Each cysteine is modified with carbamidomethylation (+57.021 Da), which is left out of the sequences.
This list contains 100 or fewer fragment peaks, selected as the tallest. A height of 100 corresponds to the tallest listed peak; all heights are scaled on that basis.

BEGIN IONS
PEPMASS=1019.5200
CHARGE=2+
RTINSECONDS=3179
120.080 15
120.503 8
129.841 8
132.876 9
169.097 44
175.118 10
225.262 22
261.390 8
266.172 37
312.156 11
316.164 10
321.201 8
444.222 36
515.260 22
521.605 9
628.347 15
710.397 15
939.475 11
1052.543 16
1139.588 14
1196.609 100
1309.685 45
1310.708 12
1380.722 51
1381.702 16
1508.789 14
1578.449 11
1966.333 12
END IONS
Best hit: DVPAFQALGSLNDLQFFR
P(correct): 99%
Modified residues: none
Error: -3.2 ppm
From protein: Zinc-alpha-2-glycoprotein (AZGP1, P25311)
Taxon: Homo sapiens
Neutral mass: 2037.025 Da
Fragment ions: 1196.609 -> y10; 1380.722 -> y12; 1309.685 -> y11; 169.097 -> int. PA; 444.222 -> int. PAFQ; 515.260 -> int. PAFQA; 1052.543 -> y8; 120.080 -> immonium F; 710.397 -> y5; 628.347 -> int. PAFQAL; 1139.588 -> y9; 1508.789 -> y13; 939.475 -> y7; 312.156 -> b3; 316.164 -> int. PAF; 175.118 -> y1

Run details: The sample comes from Homo sapiens. Conditions of this sample: material: urine; clinical group: healthy; extract: protein fraction (ultrafiltration retentate, digested); fraction: fraction 6; method: LC-MS/MS, Q Exactive. Fragmented by HCD.